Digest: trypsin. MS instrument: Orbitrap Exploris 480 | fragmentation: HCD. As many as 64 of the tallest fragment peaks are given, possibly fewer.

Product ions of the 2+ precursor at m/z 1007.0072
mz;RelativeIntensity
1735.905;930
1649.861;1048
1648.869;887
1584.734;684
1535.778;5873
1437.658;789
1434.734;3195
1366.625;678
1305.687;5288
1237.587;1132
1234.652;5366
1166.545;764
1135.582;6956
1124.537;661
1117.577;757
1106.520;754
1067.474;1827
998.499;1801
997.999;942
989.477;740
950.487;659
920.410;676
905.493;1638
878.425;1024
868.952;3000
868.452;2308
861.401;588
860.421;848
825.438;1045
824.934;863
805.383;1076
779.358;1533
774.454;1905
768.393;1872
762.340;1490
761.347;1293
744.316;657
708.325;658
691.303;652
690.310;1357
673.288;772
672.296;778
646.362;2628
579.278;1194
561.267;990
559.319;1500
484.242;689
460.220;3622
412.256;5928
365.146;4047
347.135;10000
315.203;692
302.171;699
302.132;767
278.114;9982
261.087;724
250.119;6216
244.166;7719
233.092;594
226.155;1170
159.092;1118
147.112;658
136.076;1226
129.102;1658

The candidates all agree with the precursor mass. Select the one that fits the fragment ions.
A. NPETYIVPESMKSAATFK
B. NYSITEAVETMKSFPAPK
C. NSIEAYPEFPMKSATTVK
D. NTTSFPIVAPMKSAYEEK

Answer B: NYSITEAVETMKSFPAPK. The number of matched b and y ions is 2 for A, 24 for B, 1 for C and 1 for D.

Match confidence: confident
Ions assigned:
y(1)-H2O	129.102
immonium Y	136.076
y(1)	147.112
y(2)-H2O	226.155
y(2)	244.166
a(2)	250.119
b(2)-NH3	261.087
b(2)	278.114
TEA internal	302.132
SIT internal	302.171
y(3)	315.203
b(3)-H2O	347.135
b(3)	365.146
y(4)	412.256
b(4)-H2O	460.220
y(5)	559.319
b(5)-H2O	561.267
b(5)	579.278
y(6)	646.362
b(6)-H2O	690.310
b(6)	708.325
b(7)-H2O	761.347
y(14)^2	768.393
y(7)	774.454
b(7)	779.358
y(15)^2	824.934
y(15)^2 iso1	825.438
b(8)-H2O	860.421
b(8)-NH3	861.401
y(16)^2	868.452
y(16)^2 iso1	868.952
b(8)	878.425
y(8)	905.493
prec-H2O^2	997.999
prec-NH3^2	998.499
y(10)-H2O	1117.577
y(10)	1135.582
y(11)	1234.652
y(12)	1305.687
y(13)	1434.734
b(13)-NH3	1437.658
y(14)	1535.778
b(14)-NH3	1584.734
y(15)	1648.869
y(15) iso1	1649.861
y(16)	1735.905